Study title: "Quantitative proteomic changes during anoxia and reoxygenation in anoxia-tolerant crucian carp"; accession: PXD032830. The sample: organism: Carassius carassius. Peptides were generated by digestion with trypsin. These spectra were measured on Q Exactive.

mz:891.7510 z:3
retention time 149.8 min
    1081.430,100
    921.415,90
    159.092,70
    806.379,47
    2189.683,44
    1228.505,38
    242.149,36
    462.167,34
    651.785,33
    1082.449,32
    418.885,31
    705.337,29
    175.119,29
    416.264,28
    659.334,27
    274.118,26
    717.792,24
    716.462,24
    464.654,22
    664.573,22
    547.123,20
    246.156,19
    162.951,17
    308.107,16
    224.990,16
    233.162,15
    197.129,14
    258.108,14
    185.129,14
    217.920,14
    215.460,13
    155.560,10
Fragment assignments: y1 at 175.12, y2 at 246.16, y4 at 416.26, y6 at 705.34, y7 at 806.38, y8 at 921.42, y9 at 1081.43, y10 at 1228.51, b2 at 242.15, int. AL at 185.13, int. EQ at 258.11, int. FC[Carbamidomethyl] at 308.11, int. TC[Carbamidomethyl]EA at 462.17
First choice: LQTGFSEQEALQIFC[Carbamidomethyl]DTC[Carbamidomethyl]EAVAR
Certainty: highly likely
Modified residues: carbamidomethylation on C15 and carbamidomethylation on C18; Calculated mass: 2672.2211 Da; Error: +3.8 ppm; Explained intensity: 51%; Cleavages seen: 9 of 22; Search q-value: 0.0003; Observed mass: 2672.231 Da